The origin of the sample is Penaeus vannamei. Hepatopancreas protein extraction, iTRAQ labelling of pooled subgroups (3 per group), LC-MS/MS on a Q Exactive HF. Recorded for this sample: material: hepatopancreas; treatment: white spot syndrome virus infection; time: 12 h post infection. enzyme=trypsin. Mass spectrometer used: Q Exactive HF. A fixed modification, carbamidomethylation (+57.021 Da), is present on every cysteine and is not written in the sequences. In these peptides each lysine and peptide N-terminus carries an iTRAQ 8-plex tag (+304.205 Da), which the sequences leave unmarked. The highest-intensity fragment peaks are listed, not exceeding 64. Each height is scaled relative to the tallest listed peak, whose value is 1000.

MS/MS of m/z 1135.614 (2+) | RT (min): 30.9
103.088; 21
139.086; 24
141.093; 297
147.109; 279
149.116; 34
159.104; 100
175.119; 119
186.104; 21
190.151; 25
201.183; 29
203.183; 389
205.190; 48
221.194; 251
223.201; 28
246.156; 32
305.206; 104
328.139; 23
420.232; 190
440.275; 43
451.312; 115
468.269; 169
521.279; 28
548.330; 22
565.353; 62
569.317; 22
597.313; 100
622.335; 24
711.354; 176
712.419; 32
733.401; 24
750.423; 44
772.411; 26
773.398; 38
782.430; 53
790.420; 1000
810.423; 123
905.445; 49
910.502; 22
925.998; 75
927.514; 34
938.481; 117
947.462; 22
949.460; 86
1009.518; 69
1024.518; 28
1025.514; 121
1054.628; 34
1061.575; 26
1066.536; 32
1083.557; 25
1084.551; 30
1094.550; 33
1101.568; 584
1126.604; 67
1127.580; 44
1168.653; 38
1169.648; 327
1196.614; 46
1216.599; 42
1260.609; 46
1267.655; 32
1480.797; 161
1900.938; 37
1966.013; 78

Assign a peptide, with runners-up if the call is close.
DTTKDPVDGPYNIAR (0.99)

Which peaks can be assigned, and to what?
y1 (175.12); y2 (246.16); b1 (420.23); b2 (521.28); internal KD (548.33); b3 (622.34); y6 (733.40); y7-NH3 (773.40); y7 (790.42); y8 (905.45); y14++ (926.00); b4 (1054.63); y10-H2O (1083.56); y10-NH3 (1084.55); y10 (1101.57); prec-H2O++ (1126.60); b5 (1169.65); y11 (1216.60); b8 (1480.80)